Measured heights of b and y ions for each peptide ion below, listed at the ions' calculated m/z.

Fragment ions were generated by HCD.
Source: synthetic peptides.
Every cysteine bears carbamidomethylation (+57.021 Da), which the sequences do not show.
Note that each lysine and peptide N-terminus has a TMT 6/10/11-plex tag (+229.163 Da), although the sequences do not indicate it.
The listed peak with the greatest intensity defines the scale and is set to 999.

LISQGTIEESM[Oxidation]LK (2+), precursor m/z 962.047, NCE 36
343.254 999 b1
376.276 420 y1
456.338 639 b2
489.360 250 y2
543.370 290 b3
636.395 20 y3
671.429 240 b4
723.427 70 y4
728.450 130 b5
829.498 270 b6
852.470 70 y5
942.582 200 b7
981.512 60 y6
1071.625 230 b8
1094.596 40 y7
1200.667 190 b9
1252.666 50 y9
1287.699 120 b10
1380.724 20 y10
1434.735 20 b11
1467.756 100 y11
1547.819 20 b12
1580.840 20 y12

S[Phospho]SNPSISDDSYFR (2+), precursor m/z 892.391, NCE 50
175.119 999 y1
322.187 200 y2
397.169 90 b1
485.251 80 y3
572.283 609 y4
598.244 160 b3
687.310 150 y5
889.369 30 y7
1186.537 30 y10

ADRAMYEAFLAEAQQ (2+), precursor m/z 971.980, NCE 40
147.076 480 y1
275.135 70 y2
301.207 100 b1
346.172 20 y3
416.234 340 b2
533.763 919 b7++
569.282 999 b8++
572.335 120 b3
642.816 939 b9++
699.358 430 b10++
734.876 190 b11++
774.413 50 b5
799.398 70 b12++
834.916 10 b13++
937.476 50 b6
1006.484 20 y9
1066.519 220 b7
1137.556 220 b8
1284.624 180 b9
1397.708 40 b10
1468.746 20 b11
1597.788 30 b12

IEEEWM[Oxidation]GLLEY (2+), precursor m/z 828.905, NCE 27
182.081 70 y1
311.124 80 y2
424.208 90 y3
730.382 280 b4
916.461 410 b5
1063.497 360 b6
1120.518 999 b7
1233.602 859 b8
1346.686 370 b9

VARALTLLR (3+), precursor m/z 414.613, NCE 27
175.119 699 y1
278.692 400 b3++
329.239 100 b1
400.276 400 b2
401.287 200 y3
421.276 200 b6++
477.819 799 b7++
502.335 400 y4
534.361 999 b8++
615.419 100 y5
686.456 200 y6

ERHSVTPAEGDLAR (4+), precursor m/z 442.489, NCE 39
175.119 290 y1
180.124 20 y3++
246.156 310 y2
313.845 30 b6+++
326.690 30 b3++
346.196 60 b7+++
359.240 490 y3
370.206 190 b4++
419.740 300 b5++
470.264 999 b6++
474.267 140 y4
515.314 30 b2
518.790 140 b7++
531.289 460 y5
554.309 370 b8++
618.830 40 b9++
647.341 20 b10++
660.331 160 y6
704.855 30 b11++
731.368 40 y7
739.405 10 b4
838.473 10 b5
939.521 20 b6

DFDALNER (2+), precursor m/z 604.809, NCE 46
175.119 490 y1
304.162 70 y2
345.197 280 b1
418.204 40 y3
492.266 110 b2
531.289 30 y4
602.326 310 y5
607.292 999 b3
678.330 310 b4
717.353 30 y6
791.414 50 b5
864.421 80 y7
905.457 10 b6

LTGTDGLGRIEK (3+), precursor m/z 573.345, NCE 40
343.254 250 b1
376.276 240 y1
387.755 20 y4++
444.302 90 b2
472.808 20 y6++
501.323 999 b3
505.318 310 y2
550.817 80 b9++
558.832 20 y8++
602.371 90 b4
607.359 20 b10++
609.356 20 y9++
618.402 280 y3
637.867 60 y10++
671.880 40 b11++
688.391 200 y11++
717.398 460 b5
774.419 330 b6
887.504 60 b7
944.525 50 b8
1001.630 30 y7
1100.626 10 b9
1274.727 10 y10
1375.774 20 y11

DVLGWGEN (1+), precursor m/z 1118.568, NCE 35
133.061 40 y1
262.103 10 y2
319.125 20 y3
345.197 989 b1
444.266 999 b2
505.204 20 y4
557.350 709 b3
562.226 10 y5
614.371 799 b4
800.450 190 b5
857.472 150 b6
986.514 120 b7

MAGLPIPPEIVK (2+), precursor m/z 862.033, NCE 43
361.211 350 b1
376.276 430 y1
432.248 300 b2
456.292 80 y6++
475.344 250 y2
489.269 999 b3
588.428 150 y3
602.353 769 b4
699.406 110 b5
717.471 50 y4
812.490 120 b6
814.524 170 y5
911.576 460 y6
1024.660 10 y7
1121.713 30 y8

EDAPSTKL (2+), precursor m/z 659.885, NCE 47
359.213 200 b1
474.240 999 b2
489.360 100 y2
545.277 220 b3
590.407 70 y3
642.330 30 b4
677.440 40 y4
729.362 50 b5
774.492 130 y5
830.409 20 b6
845.529 70 y6
960.556 20 y7

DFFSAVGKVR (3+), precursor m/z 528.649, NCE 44
175.119 999 y1
274.187 90 y2
316.226 20 y3++
344.737 50 y4++
345.197 969 b1
394.271 70 y5++
429.790 80 y6++
473.306 160 y7++
492.266 789 b2
546.840 130 y8++
620.374 330 y9++
631.445 40 y3
639.334 450 b3
655.879 110 b8++
688.467 210 y4
726.366 529 b4
787.535 110 y5
797.403 340 b5
858.572 110 y6
896.472 80 b6
945.604 220 y7
953.493 40 b7
1092.673 80 y8